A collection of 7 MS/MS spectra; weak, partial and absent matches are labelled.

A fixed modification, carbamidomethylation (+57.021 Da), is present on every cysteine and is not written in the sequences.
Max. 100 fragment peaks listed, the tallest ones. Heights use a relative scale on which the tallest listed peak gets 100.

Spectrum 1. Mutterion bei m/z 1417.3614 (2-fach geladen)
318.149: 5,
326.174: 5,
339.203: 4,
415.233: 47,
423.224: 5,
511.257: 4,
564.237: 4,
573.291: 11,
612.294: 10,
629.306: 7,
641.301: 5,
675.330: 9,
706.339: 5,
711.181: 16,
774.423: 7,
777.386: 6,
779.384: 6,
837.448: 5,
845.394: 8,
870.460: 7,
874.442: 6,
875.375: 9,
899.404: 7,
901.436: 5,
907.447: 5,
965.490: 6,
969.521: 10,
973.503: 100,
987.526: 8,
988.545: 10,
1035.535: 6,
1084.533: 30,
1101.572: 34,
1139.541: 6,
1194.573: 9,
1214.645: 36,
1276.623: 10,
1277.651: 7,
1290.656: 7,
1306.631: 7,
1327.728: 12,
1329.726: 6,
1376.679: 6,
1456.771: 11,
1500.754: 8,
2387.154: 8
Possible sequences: no confident match

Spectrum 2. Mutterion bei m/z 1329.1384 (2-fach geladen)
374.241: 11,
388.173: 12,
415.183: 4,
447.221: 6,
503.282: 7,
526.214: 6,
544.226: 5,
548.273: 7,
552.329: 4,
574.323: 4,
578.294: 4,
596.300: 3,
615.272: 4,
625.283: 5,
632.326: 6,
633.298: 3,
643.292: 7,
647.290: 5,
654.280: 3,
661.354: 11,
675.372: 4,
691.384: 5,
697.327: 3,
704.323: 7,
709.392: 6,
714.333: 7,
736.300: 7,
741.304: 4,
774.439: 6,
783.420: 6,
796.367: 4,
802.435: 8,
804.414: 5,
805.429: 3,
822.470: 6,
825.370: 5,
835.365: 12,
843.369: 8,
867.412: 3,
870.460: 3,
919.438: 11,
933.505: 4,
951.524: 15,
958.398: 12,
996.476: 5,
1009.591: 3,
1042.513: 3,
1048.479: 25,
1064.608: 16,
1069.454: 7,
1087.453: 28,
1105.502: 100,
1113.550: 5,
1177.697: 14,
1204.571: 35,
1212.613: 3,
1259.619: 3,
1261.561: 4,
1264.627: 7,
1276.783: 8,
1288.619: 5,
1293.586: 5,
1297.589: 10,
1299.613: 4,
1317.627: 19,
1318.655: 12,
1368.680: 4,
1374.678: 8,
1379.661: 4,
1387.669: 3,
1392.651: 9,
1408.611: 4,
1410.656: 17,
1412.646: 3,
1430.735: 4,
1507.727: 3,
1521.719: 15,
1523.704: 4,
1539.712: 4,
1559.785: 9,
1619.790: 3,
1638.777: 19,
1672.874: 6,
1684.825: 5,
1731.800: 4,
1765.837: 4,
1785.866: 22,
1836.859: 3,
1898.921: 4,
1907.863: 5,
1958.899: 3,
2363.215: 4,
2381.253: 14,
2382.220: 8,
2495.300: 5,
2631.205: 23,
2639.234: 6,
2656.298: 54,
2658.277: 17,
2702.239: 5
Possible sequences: unknown

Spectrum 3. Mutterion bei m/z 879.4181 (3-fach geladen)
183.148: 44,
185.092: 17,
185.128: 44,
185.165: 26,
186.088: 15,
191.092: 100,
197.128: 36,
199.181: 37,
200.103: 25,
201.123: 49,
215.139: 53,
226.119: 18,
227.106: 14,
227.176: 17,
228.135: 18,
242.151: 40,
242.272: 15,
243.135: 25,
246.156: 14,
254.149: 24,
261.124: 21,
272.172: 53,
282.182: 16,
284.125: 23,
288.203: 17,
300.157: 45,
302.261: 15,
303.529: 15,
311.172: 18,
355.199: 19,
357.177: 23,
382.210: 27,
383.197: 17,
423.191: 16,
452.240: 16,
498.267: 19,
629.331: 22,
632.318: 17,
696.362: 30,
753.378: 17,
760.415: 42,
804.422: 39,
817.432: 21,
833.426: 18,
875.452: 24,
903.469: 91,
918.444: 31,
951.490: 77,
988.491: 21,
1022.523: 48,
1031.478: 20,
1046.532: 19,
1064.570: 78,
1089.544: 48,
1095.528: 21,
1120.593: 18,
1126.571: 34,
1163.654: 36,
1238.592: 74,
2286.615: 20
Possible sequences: unknown

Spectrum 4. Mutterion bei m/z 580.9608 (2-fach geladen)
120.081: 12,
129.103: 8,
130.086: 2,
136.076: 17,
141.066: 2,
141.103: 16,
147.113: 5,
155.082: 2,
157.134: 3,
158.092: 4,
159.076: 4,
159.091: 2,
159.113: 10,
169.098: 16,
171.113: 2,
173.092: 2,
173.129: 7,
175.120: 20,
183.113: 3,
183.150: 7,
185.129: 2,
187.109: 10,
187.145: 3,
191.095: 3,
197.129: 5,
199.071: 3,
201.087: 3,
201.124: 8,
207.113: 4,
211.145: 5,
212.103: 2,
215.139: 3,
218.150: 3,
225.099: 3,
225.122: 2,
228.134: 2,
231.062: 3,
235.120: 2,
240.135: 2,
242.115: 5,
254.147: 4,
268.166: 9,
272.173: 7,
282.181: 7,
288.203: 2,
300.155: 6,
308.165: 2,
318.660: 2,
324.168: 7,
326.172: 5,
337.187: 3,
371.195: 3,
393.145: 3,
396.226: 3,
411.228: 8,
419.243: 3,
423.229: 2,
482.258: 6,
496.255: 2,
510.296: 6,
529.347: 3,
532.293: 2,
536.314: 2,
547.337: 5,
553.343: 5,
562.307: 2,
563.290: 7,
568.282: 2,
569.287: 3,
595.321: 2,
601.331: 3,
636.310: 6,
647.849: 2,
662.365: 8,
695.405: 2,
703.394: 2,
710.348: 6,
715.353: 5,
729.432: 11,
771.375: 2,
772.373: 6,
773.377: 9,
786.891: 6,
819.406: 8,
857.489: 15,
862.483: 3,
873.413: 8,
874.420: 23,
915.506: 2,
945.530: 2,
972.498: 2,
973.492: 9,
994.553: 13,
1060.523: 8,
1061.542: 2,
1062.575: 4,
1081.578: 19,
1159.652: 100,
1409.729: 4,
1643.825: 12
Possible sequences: no reliable match

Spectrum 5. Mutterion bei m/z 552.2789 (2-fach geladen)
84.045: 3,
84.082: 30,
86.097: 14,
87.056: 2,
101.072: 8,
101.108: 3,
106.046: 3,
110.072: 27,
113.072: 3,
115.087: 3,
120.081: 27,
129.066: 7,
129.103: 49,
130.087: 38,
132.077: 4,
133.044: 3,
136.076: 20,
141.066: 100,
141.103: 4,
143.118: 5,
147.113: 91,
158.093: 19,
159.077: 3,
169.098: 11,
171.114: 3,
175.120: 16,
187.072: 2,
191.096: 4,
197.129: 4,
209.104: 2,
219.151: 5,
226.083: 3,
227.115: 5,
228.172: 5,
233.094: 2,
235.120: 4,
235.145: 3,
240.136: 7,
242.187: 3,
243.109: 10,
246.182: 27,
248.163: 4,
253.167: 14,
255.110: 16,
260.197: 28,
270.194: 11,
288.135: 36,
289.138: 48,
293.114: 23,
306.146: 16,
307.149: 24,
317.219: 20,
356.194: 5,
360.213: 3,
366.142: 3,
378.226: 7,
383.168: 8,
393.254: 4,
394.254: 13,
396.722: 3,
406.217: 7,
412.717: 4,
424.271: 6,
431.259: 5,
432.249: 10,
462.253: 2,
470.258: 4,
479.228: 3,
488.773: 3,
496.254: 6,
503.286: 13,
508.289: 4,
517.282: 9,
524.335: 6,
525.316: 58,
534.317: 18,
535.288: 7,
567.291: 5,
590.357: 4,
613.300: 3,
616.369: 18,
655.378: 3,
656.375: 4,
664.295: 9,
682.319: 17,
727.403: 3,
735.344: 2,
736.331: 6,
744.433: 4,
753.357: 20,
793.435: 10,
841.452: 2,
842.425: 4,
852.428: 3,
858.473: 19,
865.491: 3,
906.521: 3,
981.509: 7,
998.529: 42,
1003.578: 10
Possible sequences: no peptide assigned

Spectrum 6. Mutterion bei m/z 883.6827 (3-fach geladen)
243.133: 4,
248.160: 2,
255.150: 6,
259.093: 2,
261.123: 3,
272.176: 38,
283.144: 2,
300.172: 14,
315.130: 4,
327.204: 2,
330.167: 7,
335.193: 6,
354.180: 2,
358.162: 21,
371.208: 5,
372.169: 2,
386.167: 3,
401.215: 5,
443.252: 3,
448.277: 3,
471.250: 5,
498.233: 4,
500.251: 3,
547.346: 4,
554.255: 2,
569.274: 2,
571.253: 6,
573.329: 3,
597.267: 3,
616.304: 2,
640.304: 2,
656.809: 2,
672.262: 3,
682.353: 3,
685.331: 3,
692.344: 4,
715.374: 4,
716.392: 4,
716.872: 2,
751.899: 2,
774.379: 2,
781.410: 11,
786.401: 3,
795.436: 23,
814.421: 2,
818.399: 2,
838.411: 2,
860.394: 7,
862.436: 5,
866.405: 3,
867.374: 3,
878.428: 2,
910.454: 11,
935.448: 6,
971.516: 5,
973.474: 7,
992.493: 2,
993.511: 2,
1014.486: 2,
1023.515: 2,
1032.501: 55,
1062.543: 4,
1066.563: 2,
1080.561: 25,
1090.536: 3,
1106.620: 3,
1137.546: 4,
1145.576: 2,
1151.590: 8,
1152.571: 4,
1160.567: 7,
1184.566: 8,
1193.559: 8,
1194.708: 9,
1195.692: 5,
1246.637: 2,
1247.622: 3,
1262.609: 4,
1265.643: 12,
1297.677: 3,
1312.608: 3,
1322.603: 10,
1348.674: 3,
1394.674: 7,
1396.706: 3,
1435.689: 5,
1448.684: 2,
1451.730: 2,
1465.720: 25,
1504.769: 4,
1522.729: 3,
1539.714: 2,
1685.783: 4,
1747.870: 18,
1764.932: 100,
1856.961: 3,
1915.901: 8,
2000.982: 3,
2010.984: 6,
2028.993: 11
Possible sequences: unknown

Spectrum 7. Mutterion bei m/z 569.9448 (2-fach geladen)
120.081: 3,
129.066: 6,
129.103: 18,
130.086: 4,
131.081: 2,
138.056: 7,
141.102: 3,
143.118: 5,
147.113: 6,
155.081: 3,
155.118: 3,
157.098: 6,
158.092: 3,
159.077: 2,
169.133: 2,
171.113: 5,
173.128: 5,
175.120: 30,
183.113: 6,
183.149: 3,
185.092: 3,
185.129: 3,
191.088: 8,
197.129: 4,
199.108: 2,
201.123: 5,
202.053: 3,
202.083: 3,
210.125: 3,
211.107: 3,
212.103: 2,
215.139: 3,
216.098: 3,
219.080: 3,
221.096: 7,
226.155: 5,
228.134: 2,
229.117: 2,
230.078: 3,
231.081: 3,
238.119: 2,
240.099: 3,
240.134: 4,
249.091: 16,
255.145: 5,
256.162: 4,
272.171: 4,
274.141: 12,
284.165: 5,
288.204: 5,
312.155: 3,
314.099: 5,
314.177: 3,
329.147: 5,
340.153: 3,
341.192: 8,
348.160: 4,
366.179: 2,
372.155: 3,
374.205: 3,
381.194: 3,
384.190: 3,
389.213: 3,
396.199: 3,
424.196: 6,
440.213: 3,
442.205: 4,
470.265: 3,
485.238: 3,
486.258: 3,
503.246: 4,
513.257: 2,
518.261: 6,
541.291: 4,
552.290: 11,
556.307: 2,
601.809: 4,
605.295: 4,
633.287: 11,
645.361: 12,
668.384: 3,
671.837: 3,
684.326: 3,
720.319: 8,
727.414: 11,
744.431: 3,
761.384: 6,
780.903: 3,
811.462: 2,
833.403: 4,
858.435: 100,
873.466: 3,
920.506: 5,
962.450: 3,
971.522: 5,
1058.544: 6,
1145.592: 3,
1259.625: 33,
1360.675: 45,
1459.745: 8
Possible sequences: unidentified

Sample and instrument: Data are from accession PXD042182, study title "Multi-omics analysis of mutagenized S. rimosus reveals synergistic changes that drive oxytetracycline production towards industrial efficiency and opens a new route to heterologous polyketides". The sample under study is from Streptomyces rimosus subsp. rimosus. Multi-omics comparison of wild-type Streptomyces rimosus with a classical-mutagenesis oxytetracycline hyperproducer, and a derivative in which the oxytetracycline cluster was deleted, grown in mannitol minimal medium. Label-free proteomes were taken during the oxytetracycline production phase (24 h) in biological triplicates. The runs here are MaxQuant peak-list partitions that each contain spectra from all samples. Digestion was done with trypsin. Recorded on Q Exactive HF. Multiply charged fragments may be listed at their singly charged m/z, since the data were charge-deconvoluted.